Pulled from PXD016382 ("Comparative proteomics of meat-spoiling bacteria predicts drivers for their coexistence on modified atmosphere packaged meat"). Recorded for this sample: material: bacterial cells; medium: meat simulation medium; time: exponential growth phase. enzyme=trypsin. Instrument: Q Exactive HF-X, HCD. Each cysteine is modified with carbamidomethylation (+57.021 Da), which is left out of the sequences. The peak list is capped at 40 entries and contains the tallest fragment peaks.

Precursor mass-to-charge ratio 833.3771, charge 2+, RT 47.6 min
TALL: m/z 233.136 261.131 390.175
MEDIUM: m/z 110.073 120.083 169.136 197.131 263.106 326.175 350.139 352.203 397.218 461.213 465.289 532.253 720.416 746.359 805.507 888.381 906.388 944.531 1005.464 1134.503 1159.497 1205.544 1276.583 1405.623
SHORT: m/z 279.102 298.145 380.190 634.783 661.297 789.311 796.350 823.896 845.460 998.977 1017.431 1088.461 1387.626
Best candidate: M(ox)LEAAEVCHQTFDV (0.99)
Elemental formula: C70H108N18O25S2; Calculated mass: 1664.7174 Da; Precursor error: +13.3 ppm; Intensity explained: 73%; Cleavages seen: 8 of 13; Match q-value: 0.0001; Observed mass: 1664.740 Da
Peaks accounted for: 233.136 a2, 261.131 b2, 390.175 b3, 461.213 b4, 1276.583 y11, 1205.544 y10, 1405.623 y12, 1134.503 y9, 906.388 y7, 120.083 imm. F, 746.359 y6, 326.175 b3-CH4SO, 197.131 b2-CH4SO, 263.106 internal FD, 1005.464 y8, 110.073 imm. H, 888.381 y7-H2O, 532.253 b5, 380.190 y3, 634.783 b11-H2O++, 661.297 b6, 1387.626 y12-H2O